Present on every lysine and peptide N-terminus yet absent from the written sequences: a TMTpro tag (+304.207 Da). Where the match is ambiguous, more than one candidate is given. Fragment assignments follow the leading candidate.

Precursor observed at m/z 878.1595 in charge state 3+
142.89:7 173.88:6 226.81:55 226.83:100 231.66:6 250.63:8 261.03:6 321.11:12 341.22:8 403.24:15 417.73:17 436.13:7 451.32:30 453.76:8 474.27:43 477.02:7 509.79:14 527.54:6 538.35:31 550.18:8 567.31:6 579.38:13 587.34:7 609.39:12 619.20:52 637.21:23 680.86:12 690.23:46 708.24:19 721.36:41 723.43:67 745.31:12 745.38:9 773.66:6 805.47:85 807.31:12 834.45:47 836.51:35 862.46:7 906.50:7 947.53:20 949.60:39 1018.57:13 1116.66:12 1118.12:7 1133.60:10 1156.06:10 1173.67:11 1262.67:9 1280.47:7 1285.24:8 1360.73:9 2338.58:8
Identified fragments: {"403.24": "y4(2+)", "451.32": "y1", "453.76": "y5(2+)", "579.38": "y2", "587.34": "y8(2+)", "721.36": "b4", "805.47": "y4", "834.45": "b5", "947.53": "b6", "1018.57": "b7", "1116.66": "y7", "1133.60": "b8", "1173.67": "y8", "1360.73": "b10"}
Proposed peptide: EGTELLADQVVGPLTPEQK (near certain, 99%)
Elemental formula: C104[13C]14H196N24[15N]4O38
Monoisotopic mass: 2631.4616 Da
Cleavages seen: 12 of 18
Neutral mass: 2631.457 Da
Order not fixed by the main ion series: E1-E4, Q9-V10, P13-L14, P16-E17

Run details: Proteolysis was carried out with trypsin. Instrument: Orbitrap Fusion Lumos.